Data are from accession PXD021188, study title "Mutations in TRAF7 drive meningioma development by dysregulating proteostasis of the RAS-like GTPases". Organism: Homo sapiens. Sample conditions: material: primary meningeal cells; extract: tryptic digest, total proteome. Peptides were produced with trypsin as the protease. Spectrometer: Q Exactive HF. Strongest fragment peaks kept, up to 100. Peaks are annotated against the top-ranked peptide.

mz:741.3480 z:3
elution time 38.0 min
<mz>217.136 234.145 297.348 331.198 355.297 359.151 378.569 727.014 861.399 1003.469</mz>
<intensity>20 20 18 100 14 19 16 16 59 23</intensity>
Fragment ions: y2 (234.145), y3 (331.198), y8 (861.399), b8 (1003.469)
Candidate: KRPFEESETEQNNSSQPSK
Conf.: 60%